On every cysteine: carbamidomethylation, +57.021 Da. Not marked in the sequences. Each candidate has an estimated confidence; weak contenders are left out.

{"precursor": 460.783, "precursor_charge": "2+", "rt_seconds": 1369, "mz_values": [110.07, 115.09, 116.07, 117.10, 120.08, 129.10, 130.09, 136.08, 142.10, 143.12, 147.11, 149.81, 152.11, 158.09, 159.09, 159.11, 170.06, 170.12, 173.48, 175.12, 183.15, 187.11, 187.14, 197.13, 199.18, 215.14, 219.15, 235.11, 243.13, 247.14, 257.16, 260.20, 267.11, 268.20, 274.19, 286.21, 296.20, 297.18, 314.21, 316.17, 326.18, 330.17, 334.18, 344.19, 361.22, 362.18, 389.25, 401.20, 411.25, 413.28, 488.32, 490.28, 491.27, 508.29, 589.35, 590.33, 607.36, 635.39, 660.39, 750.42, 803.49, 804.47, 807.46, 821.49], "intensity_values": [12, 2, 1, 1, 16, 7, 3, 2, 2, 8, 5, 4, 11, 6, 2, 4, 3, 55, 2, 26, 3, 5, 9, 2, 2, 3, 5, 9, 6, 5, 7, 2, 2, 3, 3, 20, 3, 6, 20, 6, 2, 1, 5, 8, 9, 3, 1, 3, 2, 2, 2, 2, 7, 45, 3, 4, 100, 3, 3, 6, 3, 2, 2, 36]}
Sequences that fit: {"VK[hydroxyisobutyryl]VFSVR": "90%"}
Elemental formula: C43H73N11O11; Monoisotopic mass: 919.5491 Da; Source protein: Electron transfer flavoprotein subunit alpha, mitochondrial (Etfa, Q99LC5); Position in protein: 163-169; Observed mass: 919.551 Da
Marked peaks: 120.08: Imm-F, 158.09: y1-NH3, 159.11: SV-CO internal, 175.12: y1, 187.11: SV internal, 219.15: VF-CO internal, 235.11: FS internal, 247.14: VF internal, 257.16: y2-NH3, 274.19: y2, 286.21: a2, 296.20: b2-H2O, 297.18: b2-NH3, 314.21: b2, 316.17: VFS-H2O internal, 334.18: VFS internal, 344.19: y3-NH3, 361.22: y3, 411.25: y6++, 413.28: b3, 490.28: y4-H2O, 491.27: y4-NH3, 508.29: y4, 589.35: y5-H2O, 590.33: y5-NH3, 607.36: y5, 804.47: y6-NH3, 821.49: y6

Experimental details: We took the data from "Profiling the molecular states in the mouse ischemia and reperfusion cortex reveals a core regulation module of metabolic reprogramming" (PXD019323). The sample was sourced from Mus musculus. Protein cleavage by trypsin. Fragment spectra were generated by HCD and measured on Q Exactive Plus.